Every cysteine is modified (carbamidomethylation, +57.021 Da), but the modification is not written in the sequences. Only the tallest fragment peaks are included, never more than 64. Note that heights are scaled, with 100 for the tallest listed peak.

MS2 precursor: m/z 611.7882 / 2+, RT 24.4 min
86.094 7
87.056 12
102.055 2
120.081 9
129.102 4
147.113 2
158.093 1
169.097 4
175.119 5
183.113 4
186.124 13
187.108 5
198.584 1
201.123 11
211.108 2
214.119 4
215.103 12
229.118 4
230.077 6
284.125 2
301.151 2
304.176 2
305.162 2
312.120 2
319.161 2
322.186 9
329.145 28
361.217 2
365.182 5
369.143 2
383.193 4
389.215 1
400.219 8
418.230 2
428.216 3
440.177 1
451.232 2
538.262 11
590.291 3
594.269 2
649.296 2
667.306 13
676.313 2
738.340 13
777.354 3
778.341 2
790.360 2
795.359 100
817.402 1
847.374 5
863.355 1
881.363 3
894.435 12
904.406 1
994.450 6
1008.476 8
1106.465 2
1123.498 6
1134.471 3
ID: VDNVGAESEFR (99%)
Chemical formula: C51H79N15O20
Precursor error: -0.6 ppm
Intensity explained: 77%
Bond coverage: 10 of 10
From protein: tRNA (guanine(37)-N1)-methyltransferase (TRM5, A0A8S8ZZ40)
Neutral mass: 1221.562 Da
Order not fixed by the main ion series: none
Identified fragments:
87.056,immonium N
102.055,immonium E
120.081,immonium F
158.093,y1-NH3
175.119,y1
186.124,internal NV-CO
187.108,a2
214.119,internal NV
215.103,b2
230.077,internal DN
301.151,a3
304.176,y2-H2O
305.162,y2-NH3
312.120,b3-NH3
322.186,y2
329.145,b3
400.219,a4
428.216,b4
451.232,y3
538.262,y4
649.296,y5-H2O
667.306,y5
738.340,y6
777.354,y7-H2O
778.341,y7-NH3
795.359,y7
894.435,y8
1008.476,y9
1106.465,y10-NH3
1123.498,y10
Looks chimeric with: EVFGNEEVGDK/2 at m/z 611.78, with y1 147.113, b2 229.118, y3 319.161, y4 418.230, y6 676.313, y7 790.360, y8 847.374, b8 904.406, y9 994.450

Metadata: The sample comes from Sordaria macrospora. Recorded for this sample: strain: R19027 (wild type); genotype: wild type; genome: PRJNA391581; material: mycelium; time: 7 days; medium: BMM liquid medium; method: trypsin digestion, pH 8. Protein digestion was performed with trypsin.